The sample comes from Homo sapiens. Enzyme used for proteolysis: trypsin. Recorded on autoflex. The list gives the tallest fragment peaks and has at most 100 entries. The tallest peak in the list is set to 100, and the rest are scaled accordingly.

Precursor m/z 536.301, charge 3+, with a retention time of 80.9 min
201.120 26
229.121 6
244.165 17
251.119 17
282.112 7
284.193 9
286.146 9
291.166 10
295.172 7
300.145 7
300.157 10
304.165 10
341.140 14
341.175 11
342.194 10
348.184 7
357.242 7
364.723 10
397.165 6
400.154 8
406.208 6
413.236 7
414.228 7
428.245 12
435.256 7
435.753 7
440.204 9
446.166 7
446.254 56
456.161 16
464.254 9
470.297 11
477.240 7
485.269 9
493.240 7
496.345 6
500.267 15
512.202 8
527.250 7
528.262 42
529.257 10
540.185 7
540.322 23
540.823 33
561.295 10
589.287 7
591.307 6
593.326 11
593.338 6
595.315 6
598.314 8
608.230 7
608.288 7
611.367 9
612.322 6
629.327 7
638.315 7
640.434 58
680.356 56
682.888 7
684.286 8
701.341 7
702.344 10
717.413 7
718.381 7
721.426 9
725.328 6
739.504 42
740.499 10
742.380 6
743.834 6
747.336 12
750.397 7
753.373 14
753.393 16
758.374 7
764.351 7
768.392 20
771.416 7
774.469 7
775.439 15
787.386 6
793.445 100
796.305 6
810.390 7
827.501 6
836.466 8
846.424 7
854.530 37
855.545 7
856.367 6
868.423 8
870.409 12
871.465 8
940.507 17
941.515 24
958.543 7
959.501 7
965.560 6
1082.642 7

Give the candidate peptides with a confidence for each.
DLLADPQDVGLLLPK (0.99)

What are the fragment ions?
201.120 a2 | 244.165 y2 | 284.193 internal GLL | 413.236 b4 | 500.267 a5 | 528.262 b5 | 540.322 y10(2+) | 640.434 y6 | 739.504 y7 | 753.373 b7 | 854.530 y8 | 965.560 y9-17
Likely also present: MFLSFPTTK, 2+, precursor 536.28. Ions: 593.326 y5 | 680.356 y6 | 793.445 y7 | 940.507 y8